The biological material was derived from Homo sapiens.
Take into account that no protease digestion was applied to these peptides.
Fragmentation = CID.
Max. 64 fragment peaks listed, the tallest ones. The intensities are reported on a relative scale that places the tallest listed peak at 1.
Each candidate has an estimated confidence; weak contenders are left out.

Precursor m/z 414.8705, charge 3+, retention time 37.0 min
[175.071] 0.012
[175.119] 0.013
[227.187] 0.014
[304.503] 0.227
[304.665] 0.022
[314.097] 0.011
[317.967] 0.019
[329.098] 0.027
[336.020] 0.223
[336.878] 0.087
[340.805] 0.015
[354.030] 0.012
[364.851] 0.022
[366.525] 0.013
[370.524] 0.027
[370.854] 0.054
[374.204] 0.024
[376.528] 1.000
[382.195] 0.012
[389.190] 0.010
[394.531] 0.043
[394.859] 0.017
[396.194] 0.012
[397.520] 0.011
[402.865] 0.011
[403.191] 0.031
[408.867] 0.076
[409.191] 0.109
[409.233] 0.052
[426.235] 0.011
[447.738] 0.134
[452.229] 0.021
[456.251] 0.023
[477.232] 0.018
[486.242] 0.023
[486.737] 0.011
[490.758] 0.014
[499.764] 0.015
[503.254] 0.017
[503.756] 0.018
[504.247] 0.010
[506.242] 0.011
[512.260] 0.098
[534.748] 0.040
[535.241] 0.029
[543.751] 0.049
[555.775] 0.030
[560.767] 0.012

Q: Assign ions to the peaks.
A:
ion	m/z
y1	175.119
y3	452.229
y4++	304.665
y6++	456.251
y6+++	304.503
y8+++	376.528
b6++	396.194
b8++	534.748
y5-NH3++	374.204
y6-NH3++	447.738
y7-NH3++	512.260
y8-NH3++	555.775
b3-H2O	314.097
a2	175.071
p-H2O+++	408.867
p-NH3+++	409.191

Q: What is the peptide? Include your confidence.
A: DSEFRRYNR
Est. probability: 95%
Other candidates: none close